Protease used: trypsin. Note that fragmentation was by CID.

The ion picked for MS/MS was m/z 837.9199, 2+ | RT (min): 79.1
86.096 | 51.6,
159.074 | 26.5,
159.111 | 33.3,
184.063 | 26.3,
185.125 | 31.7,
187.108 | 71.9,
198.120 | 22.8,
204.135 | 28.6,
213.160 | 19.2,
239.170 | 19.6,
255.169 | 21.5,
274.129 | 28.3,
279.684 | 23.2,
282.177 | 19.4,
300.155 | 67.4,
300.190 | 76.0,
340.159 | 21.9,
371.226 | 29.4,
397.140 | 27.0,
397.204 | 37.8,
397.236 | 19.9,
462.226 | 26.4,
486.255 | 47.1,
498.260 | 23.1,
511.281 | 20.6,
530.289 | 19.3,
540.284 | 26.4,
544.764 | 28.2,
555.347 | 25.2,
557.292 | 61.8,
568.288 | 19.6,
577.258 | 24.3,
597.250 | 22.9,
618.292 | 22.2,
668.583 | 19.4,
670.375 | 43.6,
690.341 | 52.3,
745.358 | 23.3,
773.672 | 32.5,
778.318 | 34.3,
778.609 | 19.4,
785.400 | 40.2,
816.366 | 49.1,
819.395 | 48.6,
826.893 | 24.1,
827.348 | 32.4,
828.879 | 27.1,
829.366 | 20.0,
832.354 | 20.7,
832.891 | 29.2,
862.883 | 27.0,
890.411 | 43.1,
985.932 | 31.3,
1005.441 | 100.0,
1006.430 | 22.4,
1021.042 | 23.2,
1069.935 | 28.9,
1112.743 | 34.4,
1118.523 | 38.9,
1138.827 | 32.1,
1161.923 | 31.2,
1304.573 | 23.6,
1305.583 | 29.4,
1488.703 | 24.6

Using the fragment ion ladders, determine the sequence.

The precursor, m/z 837.9199 with charge state 2+, has neutral mass 1673.825 Da.

y ladder (C-terminus first), start = water + proton (19.018):
y ion 462.226: +443.208 = a gap of unknown composition
y ion 577.258: +115.032 = D
y ion 690.341: +113.083 = L/I
y ion 819.395: +129.054 = E
y ion 1005.441: +186.046 = a gap that fits A + D, or E + G (order open)
y ion 1118.523: +113.082 = L/I
y ion 1304.573: +186.050 = a gap that fits A + D, or E + G (order open)
y ion 1488.703: +184.130 = a gap that fits A + L/I (order open)
What remains between the final y ion and the whole peptide (MH+)? 186.13 = a gap of unknown composition

The b-ion series, read from the N-terminus, with a start of 1.007 (one proton):
b2 187.108: +186.101 = a gap that fits S + V (order open)
b3 300.190: +113.082 = L/I
b4 371.226: +71.036 = A
b5 486.255: +115.029 = D
b6 557.292: +71.037 = A
b7 670.375: +113.083 = L/I
b8 785.400: +115.025 = D

Across the two ladders, b 785.400 to the complement of y 819.395: 71.04 = A

Sequence with mass gaps: [gap 186.101]LADALDAELD[gap 443.208]. Read L as L or I.

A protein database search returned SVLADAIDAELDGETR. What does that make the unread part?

The gap of 186.101 is SV, calculated 186.100.
The gap of 443.208 is GETR, calculated 443.213.
Total: 1673.811 Da calculated, 1673.825 Da from the precursor.

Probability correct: 99%
Peak assignments: {"y4": 462.23, "y5": 577.26, "y6": 690.34, "y7": 819.40, "y8": 890.41, "y9": 1005.44, "y10": 1118.52, "y12": 1304.57, "y14": 1488.70, "b2": 187.11, "b3": 300.19, "b4": 371.23, "b5": 486.26, "b6": 557.29, "b7": 670.38, "b8": 785.40, "b3-H2O": 282.18, "a2": 159.11, "int VL": 213.16, "int LAD": 300.16, "L/I immonium": 86.10, "y12 isotope": 1305.58}